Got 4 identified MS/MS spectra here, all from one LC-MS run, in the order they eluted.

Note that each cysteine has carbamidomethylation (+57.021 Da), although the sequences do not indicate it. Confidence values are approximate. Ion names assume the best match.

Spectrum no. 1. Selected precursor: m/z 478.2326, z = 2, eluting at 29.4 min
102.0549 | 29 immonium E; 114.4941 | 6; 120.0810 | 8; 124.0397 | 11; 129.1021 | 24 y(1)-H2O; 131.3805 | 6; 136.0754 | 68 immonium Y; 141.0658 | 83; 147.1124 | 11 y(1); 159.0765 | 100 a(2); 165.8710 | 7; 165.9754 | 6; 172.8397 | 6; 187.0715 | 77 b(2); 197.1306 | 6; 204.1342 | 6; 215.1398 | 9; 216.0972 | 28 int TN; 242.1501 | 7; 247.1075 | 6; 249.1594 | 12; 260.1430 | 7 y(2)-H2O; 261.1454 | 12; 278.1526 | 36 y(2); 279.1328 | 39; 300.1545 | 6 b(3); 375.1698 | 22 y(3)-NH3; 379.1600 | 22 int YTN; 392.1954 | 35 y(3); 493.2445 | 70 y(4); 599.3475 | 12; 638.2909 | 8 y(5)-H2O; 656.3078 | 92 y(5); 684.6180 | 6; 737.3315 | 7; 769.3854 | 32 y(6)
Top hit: GELYTNMK
Match probability: 99%
Next best: none close
Mods: none
Formula: C41H66N10O14S
Protein's organism: Bacillus amyloliquefaciens
Observed mass: 954.451 Da

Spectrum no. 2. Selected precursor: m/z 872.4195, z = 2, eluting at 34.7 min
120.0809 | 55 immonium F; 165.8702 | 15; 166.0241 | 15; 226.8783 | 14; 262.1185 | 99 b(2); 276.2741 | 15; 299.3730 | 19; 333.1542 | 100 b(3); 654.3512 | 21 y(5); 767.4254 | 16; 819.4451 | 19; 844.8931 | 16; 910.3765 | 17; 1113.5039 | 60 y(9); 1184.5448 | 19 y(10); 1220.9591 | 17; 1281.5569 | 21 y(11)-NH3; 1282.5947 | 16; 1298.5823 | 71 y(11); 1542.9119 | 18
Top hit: FNAINASENEHQIEK
Match probability: 90%
Next best: none close
Mods: none
Formula: C74H114N22O27
Protein's organism: Bacillus amyloliquefaciens
Observed mass: 1742.824 Da

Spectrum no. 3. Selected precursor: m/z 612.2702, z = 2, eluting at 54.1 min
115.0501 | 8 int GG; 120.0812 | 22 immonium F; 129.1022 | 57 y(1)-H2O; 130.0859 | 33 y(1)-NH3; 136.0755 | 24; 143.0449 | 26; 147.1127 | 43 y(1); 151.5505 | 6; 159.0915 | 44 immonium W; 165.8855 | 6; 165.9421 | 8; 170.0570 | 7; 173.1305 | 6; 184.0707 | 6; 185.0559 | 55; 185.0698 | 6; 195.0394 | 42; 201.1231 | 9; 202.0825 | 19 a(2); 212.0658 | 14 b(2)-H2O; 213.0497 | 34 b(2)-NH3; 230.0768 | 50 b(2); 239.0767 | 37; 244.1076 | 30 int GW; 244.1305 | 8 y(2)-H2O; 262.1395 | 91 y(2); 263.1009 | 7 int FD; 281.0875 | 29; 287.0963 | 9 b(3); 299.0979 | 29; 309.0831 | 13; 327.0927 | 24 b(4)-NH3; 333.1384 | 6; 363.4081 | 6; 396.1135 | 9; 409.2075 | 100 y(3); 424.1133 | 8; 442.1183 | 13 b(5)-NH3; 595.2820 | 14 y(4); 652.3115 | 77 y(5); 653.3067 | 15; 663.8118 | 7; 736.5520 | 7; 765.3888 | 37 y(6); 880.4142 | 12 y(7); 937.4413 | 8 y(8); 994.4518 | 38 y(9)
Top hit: DNGGDLGWFDK
Match probability: 99%
Next best: none close
Mods: none
Formula: C54H74N14O19
Protein's organism: Bacillus amyloliquefaciens
Observed mass: 1222.526 Da

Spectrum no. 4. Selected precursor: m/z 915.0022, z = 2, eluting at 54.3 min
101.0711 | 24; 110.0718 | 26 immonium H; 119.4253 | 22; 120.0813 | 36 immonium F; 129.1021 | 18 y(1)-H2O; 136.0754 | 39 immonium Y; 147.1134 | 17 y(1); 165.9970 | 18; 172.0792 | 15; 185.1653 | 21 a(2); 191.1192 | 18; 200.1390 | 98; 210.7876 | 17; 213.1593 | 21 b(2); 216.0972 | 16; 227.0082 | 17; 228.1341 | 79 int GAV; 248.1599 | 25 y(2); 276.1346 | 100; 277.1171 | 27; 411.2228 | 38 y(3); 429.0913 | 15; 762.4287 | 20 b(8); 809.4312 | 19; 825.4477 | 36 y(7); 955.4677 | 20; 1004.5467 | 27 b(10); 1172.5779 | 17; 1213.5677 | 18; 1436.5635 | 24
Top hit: LVNAGAVHLEPFGIYTK
Match probability: 90%
Next best: none close
Mods: none
Formula: C86H133N21O23
Observed mass: 1827.990 Da

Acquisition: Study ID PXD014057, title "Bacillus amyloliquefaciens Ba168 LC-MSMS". The sample was taken from Bacillus amyloliquefaciens. Shotgun proteomic profiling of the secreted proteins of the biocontrol strain Bacillus amyloliquefaciens Ba168 to identify antimicrobial proteins active against apple blue mold (Penicillium expansum). A single culture supernatant protein sample was analysed; no comparative groups. The sample: strain: Ba168 (CGMCC 6462); material: culture supernatant proteins; medium: inorganic nitrogen medium (glucose, ammonium sulfate); time: 72 h; extract: ammonium sulfate precipitate, tryptic digest. The proteins had been digested by trypsin. The measurements were made on Q Exactive.